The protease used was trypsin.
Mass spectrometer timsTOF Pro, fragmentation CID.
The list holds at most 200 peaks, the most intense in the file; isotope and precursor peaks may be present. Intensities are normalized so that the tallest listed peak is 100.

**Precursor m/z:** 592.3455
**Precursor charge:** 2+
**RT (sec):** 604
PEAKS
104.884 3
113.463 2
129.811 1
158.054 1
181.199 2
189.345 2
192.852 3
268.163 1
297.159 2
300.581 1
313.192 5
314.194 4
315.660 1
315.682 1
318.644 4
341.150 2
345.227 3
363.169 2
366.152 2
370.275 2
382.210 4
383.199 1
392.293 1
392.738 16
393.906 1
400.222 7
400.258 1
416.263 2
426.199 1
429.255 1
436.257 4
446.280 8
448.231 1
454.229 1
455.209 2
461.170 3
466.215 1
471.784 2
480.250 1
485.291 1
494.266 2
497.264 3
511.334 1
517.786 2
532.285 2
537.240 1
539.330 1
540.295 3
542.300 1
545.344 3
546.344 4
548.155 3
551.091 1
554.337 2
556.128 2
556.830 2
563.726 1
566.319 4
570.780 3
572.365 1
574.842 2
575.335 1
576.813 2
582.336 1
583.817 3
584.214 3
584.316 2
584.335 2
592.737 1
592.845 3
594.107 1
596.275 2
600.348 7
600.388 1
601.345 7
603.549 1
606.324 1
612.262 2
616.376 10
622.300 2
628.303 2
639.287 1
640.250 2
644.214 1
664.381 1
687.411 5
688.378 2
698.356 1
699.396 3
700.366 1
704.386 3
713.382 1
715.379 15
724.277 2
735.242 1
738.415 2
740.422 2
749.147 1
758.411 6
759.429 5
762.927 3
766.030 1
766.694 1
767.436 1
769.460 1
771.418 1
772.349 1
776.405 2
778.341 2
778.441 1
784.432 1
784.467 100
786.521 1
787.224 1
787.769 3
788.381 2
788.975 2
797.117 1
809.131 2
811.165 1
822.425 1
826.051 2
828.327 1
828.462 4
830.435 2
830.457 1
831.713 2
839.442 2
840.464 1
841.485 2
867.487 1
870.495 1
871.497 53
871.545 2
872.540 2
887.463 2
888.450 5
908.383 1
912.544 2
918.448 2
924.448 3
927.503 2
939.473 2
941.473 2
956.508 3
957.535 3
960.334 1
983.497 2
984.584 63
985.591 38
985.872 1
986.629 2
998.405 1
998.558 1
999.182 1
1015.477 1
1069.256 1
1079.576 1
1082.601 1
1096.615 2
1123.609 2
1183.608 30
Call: no confident match